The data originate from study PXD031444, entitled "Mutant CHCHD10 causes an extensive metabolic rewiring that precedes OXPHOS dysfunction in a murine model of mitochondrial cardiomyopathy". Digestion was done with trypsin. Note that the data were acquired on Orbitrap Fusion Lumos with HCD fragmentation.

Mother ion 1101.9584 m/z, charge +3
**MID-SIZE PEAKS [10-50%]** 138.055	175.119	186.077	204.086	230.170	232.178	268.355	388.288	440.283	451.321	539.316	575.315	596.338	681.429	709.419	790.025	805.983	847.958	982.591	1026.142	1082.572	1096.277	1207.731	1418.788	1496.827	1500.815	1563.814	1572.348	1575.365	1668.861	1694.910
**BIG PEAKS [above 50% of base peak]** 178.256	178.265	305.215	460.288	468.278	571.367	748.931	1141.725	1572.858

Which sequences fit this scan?
[+304.2071]-YAGLK[+304.2071]PEELPTC[+57.0215]ESLK[+304.2071]DTIAR (prob. 0.99)

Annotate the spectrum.
  175.119 y1
  305.215 tag ion
  440.283 a1
  460.288 y4
  468.278 b1
  539.316 b2
  571.367 b5^2+
  575.315 y5
  596.338 b3
  681.429 a4
  709.419 b4
  748.931 b8^2+
  847.958 y12^2+
  1096.277 precursor-NH3^3+
  1141.725 b5
  1207.731 y8
  1418.788 y20^2+
  1496.827 y10
  1694.910 y12

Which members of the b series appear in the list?
b1, b2, b3, b4, b5 and b8.

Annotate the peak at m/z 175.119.
The ion y1 accounts for m/z 175.119: the last residue (R), charge 1+.

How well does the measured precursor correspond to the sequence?
Computed m/z 1101.9528, giving +5.1 ppm error.

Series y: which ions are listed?
y1, y4, y5, y8, y10, y12 and y20.